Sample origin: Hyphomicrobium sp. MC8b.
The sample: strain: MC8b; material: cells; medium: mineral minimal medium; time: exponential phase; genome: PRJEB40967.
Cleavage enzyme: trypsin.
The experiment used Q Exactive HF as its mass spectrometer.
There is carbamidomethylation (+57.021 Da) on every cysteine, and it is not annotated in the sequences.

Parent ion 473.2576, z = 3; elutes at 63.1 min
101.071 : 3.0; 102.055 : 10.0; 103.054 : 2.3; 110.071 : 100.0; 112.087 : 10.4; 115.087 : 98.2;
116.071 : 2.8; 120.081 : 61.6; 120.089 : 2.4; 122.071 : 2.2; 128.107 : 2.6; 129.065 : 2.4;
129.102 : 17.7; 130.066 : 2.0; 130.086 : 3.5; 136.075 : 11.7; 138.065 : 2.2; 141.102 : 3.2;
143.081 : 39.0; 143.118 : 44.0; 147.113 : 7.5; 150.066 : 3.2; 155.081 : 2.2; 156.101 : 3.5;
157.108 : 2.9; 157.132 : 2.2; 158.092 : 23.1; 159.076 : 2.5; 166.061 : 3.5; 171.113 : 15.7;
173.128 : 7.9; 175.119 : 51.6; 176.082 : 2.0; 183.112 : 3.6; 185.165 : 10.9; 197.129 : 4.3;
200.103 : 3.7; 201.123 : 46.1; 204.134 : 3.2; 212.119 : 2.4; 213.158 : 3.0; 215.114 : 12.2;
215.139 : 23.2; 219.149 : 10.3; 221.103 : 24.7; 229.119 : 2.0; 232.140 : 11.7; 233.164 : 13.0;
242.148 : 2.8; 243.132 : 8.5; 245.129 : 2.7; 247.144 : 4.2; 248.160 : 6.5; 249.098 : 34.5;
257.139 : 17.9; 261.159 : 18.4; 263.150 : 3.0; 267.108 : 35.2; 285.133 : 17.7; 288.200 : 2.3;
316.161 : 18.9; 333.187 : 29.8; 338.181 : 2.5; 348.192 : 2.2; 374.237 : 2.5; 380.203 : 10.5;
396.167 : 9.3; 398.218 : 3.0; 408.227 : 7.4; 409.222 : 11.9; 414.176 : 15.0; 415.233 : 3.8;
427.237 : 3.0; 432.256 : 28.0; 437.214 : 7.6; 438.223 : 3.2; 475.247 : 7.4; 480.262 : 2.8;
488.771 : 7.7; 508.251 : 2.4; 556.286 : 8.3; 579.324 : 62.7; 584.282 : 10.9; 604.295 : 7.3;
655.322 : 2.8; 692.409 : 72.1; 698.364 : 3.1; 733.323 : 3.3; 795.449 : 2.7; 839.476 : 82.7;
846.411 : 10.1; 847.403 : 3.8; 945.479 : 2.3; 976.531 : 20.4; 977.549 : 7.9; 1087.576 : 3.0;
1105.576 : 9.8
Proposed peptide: AAGIEHFIFVTGR - 0.99
PTMs: none | Molecular formula: C66H100N18O17 | Calculated monoisotopic mass: 1416.7514 Da | Matched intensity: 82% | Cleavages seen: 11 of 12 | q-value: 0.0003 | Order taken from the database: none
Fragment matches: AG-CO internal 101.071, imm(E) 102.055, imm(H) 110.071, imm(R-NH3) 112.087, a2 115.087, imm(F) 120.081, AG internal 129.065, b2 143.081, GI-CO internal 143.118, y1-H2O 157.108, y1-NH3 158.092, TG internal 159.076, GI internal 171.113, VT-CO internal 173.128, y1 175.119, VT-H2O internal 183.112, b3 200.103, VT internal 201.123, y2-NH3 215.114, IE-CO internal 215.139, FV-CO internal 219.149, y2 232.140, FI-CO internal 233.164, AGI internal 242.148, IE internal 243.132, FV internal 247.144, EH-H2O internal 249.098, HF-CO internal 257.139, FI internal 261.159, EH internal 267.108, HF internal 285.133, y3-NH3 316.161, y3 333.187, FVT internal 348.192, EHF-H2O internal 396.167, HFI internal 398.218, FIF internal 408.227, EHF internal 414.176, y4-NH3 415.233, y4 432.256, GIEH internal 437.214, y8-NH3²⁺ 480.262, y8²⁺ 488.771, y5 579.324, y6 692.409, y7 839.476, y8 976.531, y9-H2O 1087.576, y9 1105.576